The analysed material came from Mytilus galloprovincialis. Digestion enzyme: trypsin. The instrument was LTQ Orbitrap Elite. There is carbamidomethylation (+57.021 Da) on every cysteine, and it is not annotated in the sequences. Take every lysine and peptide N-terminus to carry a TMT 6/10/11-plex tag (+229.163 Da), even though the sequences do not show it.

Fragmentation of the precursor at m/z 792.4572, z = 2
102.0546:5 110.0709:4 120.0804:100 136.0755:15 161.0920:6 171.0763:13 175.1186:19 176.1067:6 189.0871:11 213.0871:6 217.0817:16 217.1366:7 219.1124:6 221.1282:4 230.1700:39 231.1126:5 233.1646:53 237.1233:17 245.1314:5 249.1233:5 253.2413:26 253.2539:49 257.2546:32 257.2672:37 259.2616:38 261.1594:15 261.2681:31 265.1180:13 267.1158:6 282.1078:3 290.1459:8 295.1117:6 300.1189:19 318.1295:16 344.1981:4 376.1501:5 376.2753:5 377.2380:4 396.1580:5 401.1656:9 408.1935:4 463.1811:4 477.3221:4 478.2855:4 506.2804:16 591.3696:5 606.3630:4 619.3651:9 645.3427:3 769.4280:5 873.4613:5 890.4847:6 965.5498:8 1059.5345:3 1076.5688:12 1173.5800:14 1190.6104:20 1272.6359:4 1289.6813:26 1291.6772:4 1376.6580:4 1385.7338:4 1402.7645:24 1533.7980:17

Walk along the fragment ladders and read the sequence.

Precursor (2+) at m/z 792.4572: neutral mass 1582.900 Da.

y ions, from the C-terminus, starting at water plus a proton (19.018):
y1 376.2753: +357.2575 = K(+229.16)
y2 477.3221: +101.0468 = T
y3 606.3630: +129.0409 = E
y4 769.4280: +163.0650 = Y
y6 965.5498: +196.1218 = a gap that could be P + V
Step from the final y ion to the whole peptide (MH+): 618.36 = a gap, left open

With a proton (1.007) as the starting point, the b ladder from the N-terminus reads:
b1 377.2380: +376.2307 = F with the terminal +229.16
b2 506.2804: +129.0424 = E
b3 619.3651: +113.0847 = L/I

What the steps support is FEL(196.1218 Da)YETK; they leave the rest open. L = Leu or Ile.

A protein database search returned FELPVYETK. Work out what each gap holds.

The gap of 196.1218 is PV, calculated 196.121.
Its calculated mass is 1582.901 Da, and the precursor gives 1582.900.

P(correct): 0.99
Peak identities: 120.0804 -> imm. F, 230.1700 -> cleaved tag, 506.2804 -> b2, 136.0755 -> imm. Y, 619.3651 -> b3, 965.5498 -> y6, 769.4280 -> y4, 376.2753 -> y1, 591.3696 -> a3, 102.0546 -> imm. E, 478.2855 -> a2, 477.3221 -> y2, 606.3630 -> y3, 377.2380 -> b1